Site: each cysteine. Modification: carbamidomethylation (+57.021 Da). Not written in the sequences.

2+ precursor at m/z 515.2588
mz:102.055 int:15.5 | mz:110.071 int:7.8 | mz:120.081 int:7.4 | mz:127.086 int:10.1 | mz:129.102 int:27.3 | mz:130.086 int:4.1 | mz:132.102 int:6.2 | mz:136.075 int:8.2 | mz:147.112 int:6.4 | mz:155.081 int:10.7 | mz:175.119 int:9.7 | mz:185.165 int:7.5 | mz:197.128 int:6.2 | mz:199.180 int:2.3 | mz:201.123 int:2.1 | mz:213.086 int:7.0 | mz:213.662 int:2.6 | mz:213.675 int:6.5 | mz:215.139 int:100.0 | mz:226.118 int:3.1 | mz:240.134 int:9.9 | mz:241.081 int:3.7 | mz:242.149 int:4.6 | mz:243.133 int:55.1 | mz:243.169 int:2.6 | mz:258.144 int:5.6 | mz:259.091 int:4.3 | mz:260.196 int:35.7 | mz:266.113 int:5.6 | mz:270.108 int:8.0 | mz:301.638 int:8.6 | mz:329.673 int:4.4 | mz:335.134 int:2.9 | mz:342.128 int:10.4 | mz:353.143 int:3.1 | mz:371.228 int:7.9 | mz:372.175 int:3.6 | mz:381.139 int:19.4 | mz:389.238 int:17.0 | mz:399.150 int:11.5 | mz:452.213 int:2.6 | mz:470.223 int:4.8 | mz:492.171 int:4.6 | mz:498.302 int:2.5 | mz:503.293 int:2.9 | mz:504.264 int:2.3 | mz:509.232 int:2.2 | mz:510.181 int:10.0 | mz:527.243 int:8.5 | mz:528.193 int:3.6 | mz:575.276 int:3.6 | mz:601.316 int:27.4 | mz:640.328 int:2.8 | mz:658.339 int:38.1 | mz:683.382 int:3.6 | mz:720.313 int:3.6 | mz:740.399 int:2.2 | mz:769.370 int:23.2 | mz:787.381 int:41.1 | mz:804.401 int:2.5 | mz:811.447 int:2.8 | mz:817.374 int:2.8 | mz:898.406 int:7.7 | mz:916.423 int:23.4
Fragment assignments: 132.102 y1 +L | 260.196 y2 +K | 389.238 y3 +E | 504.264 y4 +D | 601.316 y5 +P | 658.339 y6 +G | 329.673 y6 2+ | 787.381 y7 +E | 916.423 y8 +E | 243.133 b2 +LE | 372.175 b3 +E | 898.406 b8 | 243.169 y2-NH3 | 371.228 y3-H2O | 640.328 y6-H2O | 769.370 y7-H2O | 215.139 a2 | 127.086 internal GP-CO | 155.081 internal GP | 213.086 internal PD | 240.134 internal EK-H2O | 241.081 internal EE-H2O | 258.144 internal EK | 259.091 internal EE | 270.108 internal GPD | 342.128 internal PDE | 399.150 internal EGPD | 470.223 internal PDEK | 102.055 imm. E
Sequence: LEEGPDEKL - near certain, 99%
Mods: none; Theoretical neutral mass: 1028.5026 Da; Error: +0.4 ppm; Matched intensity: 71%; Protein match: MGC86518 protein (serpinf2.S, Q66IN0); Protein's organism: Xenopus laevis; Neutral mass: 1028.503 Da; Peptide ends: one end was not made by the enzyme

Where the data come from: Sample source (organism): Xenopus laevis. The study characterises the protein composition of calvaria (frontoparietal) bone from metamorphic Xenopus laevis tadpoles, to compare variation between sister proteins produced by gene duplication. Bone matrix proteins were extracted sequentially with guanidine (E1) and then EDTA (E2) and analysed by shotgun proteomics. The proteins were cleaved with trypsin. Instrument for these spectra: Q Exactive HF-X. Processing: isotope clusters collapsed and converted to charge 1; other peaks left as measured.